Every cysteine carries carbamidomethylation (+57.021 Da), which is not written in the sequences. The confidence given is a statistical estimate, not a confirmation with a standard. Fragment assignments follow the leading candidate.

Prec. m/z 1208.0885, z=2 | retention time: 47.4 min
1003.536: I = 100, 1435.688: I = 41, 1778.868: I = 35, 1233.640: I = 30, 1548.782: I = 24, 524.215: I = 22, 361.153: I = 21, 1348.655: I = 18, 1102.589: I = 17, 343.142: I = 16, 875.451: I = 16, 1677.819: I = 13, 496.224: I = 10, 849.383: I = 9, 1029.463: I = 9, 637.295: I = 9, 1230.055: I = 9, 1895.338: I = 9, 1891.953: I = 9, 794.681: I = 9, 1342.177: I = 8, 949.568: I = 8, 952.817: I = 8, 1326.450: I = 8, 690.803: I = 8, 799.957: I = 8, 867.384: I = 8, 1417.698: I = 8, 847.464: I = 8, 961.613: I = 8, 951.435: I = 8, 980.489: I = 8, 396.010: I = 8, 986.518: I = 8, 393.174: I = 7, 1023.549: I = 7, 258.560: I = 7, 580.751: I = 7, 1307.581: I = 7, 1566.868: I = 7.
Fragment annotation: 343.142 (b_3-H2O+), 361.153 (b_3+), 393.174 (internal TQY), 524.215 (b_4+), 637.295 (b_5+), 849.383 (b_7-H2O+), 867.384 (b_7+), 980.489 (b_8+), 986.518 (y_9-NH3+), 1003.536 (y_9+), 1102.589 (y_10+), 1233.640 (y_11+), 1348.655 (y_12+), 1417.698 (y_13-H2O+), 1435.688 (y_13+), 1548.782 (y_14+), 1677.819 (y_15+), 1778.868 (y_16+), 1891.953 (y_17+)
Putative peptide: MTQYITELSDMVPTCSALARK
Certainty: 0.99
Could also be: none close
Modified residues: only the fixed ones; Molecular formula: C102H171N27O34S3; Calculated mass: 2414.1644 Da; Precursor mass error: -0.8 ppm; Bonds covered: 10 of 20; Measured neutral mass: 2414.162 Da

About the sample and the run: Ions fragmented via HCD. Origin: chemical peptide synthesis.